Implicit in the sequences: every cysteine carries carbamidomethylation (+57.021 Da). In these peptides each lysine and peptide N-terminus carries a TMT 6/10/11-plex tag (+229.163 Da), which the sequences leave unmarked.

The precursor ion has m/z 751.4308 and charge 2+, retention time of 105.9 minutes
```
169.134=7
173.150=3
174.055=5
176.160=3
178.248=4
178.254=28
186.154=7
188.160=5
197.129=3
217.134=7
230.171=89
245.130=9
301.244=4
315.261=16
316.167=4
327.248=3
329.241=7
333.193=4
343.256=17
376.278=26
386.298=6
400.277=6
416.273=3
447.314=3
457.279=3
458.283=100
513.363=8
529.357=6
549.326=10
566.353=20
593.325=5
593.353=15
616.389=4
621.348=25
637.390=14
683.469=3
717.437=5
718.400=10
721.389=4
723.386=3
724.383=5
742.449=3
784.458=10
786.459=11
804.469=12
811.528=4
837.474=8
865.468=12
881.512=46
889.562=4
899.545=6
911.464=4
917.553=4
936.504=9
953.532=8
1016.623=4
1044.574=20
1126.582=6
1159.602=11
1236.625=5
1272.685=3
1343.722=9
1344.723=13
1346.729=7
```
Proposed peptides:
1) LDYPFAW(kyn)K (strong)
Theoretical neutral mass: 1500.8382 Da
Share of listed intensity explained: 66%
From protein: 2-succinyl-5-enolpyruvyl-6-hydroxy-3-cyclohexene-1-carboxylate synthase (menD, B8FTY8)
Organism: Desulfitobacterium hafniense
Marked peaks: 217.134: int. PF-CO | 230.171: intact tag | 245.130: int. PF | 315.261: a1 | 316.167: int. PFA | 343.256: b1 | 376.278: y1 | 458.283: b2 | 549.326: y2-NH3 | 566.353: y2 | 593.353: a3 | 621.348: b3 | 637.390: y3 | 718.400: b4 | 784.458: y4 | 837.474: a5 | 865.468: b5 | 881.512: y5 | 936.504: b6 | 1044.574: y6 | 1126.582: b7 | 1159.602: y7

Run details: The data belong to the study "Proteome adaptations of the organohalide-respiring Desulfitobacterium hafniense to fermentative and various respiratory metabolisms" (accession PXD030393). This one is from Desulfitobacterium hafniense DCB-2. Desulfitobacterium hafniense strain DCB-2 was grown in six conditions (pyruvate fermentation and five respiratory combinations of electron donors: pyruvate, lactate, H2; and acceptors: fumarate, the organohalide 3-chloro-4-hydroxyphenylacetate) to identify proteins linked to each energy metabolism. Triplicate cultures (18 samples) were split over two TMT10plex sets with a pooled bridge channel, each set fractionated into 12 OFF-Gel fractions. Recorded for this sample: strain: DCB-2; material: cells; extract: OFF-Gel peptide fraction; fraction: 06. Peptides were produced with trypsin as the protease. Measured on Orbitrap Fusion Lumos (HCD).